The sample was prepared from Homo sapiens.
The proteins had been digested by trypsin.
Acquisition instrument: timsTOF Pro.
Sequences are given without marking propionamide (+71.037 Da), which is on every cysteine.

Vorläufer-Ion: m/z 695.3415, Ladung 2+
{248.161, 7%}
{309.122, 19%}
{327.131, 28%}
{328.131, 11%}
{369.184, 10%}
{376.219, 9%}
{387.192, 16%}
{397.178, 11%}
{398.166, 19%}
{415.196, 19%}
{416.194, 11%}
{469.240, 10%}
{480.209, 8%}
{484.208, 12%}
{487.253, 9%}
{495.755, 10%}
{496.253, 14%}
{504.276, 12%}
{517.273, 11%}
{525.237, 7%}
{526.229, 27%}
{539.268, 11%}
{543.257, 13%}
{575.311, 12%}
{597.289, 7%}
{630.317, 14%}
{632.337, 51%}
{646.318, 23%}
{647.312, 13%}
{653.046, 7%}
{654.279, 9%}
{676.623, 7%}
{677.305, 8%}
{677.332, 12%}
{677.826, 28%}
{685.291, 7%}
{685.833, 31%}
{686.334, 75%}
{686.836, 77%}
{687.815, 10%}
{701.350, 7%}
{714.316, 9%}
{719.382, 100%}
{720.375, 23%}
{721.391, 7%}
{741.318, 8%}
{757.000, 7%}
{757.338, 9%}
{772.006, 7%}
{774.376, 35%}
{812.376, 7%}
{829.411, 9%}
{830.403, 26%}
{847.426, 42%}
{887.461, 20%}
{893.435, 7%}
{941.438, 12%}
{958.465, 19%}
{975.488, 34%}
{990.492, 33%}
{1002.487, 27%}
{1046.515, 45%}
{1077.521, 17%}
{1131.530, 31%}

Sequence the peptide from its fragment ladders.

The precursor m/z of 695.3415 at charge 2+ translates to a neutral mass of 1388.668 Da.

From a start of water plus a proton (19.018), the y ions read from the C-terminal end:
y2 248.161: +229.143 = a gap that fits K + T (order open)
y3 376.219: +128.058 = Q
y4 504.276: +128.057 = Q
y5 575.311: +71.035 = A
y6 632.337: +57.026 = G
y7 719.382: +87.045 = S
y8 847.426: +128.044 = Q
y9 975.488: +128.062 = Q
y10 1046.515: +71.027 = A
How far from the last y ion to MH+? 343.16 = residues not identified by this step

b ladder (N-terminus first), start = proton (1.007):
b ion 415.196: +414.189 = residues not identified by this step
b ion 543.257: +128.061 = Q

From these steps alone: (343.16 Da)AQQSGAQQ(229.143 Da).

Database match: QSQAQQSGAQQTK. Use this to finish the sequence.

QSQ accounts for the 343.16 gap (calc. 343.149).
TK accounts for the 229.143 gap (calc. 229.143).
Calculated mass 1388.664 Da; observed 1388.668 Da.

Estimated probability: 99%
Interpreted peaks: 248.161 [y2] | 327.131 [b3-NH3] | 376.219 [y3] | 397.178 [b4-H2O] | 398.166 [b4-NH3] | 415.196 [b4] | 487.253 [y4-NH3] | 504.276 [y4] | 525.237 [b5-H2O] | 526.229 [b5-NH3] | 543.257 [b5] | 575.311 [y5] | 632.337 [y6] | 654.279 [b6-NH3] | 686.334 [p-H2O 2+] | 686.836 [p-NH3 2+] | 701.350 [y7-H2O] | 719.382 [y7] | 741.318 [b7-NH3] | 829.411 [y8-H2O] | 830.403 [y8-NH3] | 847.426 [y8] | 958.465 [y9-NH3] | 975.488 [y9] | 1046.515 [y10]